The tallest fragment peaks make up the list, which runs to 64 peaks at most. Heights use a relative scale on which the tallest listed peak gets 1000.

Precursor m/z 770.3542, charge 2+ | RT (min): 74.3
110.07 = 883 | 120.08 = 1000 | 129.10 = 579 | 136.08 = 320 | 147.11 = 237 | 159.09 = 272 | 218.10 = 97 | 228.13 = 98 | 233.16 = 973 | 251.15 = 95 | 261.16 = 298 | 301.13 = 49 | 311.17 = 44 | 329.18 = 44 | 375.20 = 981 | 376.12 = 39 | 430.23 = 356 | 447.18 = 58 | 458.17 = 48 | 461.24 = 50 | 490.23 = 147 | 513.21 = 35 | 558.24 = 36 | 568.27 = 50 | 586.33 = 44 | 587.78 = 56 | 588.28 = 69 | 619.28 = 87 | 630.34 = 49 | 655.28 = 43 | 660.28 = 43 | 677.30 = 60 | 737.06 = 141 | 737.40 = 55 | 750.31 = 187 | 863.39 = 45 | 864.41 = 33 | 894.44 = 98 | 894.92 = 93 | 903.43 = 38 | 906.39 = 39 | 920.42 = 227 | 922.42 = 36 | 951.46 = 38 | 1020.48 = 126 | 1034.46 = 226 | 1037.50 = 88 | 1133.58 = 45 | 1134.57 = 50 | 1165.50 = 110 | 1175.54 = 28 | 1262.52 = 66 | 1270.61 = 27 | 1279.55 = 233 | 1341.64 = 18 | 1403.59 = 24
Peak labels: 147.11 = y1 +K, 490.23 = y4 +DPM, 619.28 = y5 +E, 750.31 = y6 +M, 863.39 = y7 +L, 920.42 = y8 +G, 1034.46 = y9 +N, 1279.55 = y11 +NM, 261.16 = b2 +FI, 375.20 = b3 +N, 677.30 = b6 +MNG, 1165.50 = b10, 129.10 = y1-H2O, 1262.52 = y11-NH3, 660.28 = b6-NH3, 903.43 = b8-H2O, 233.16 = a2, 228.13 = int IN, 376.12 = int MED, 120.08 = imm. F
Rank 1: FINMNGLMEDPMK - near certain
Elemental formula: C66H106N16O20S3 | Error: +0.5 ppm | Explained intensity: 61% | Bond coverage: 10 of 12 | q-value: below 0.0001 | Protein: Nuclear receptor corepressor 1 (Ncor1, Q60974) | Location: 417-429 | Precursor neutral mass: 1538.694 Da

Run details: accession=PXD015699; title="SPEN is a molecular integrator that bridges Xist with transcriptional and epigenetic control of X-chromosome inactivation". The origin of the sample is Mus musculus. The sample: material: nuclear extract; extract: GFP-trap immunoprecipitate. Protease used: trypsin. These are HCD spectra acquired on Q Exactive HF-X.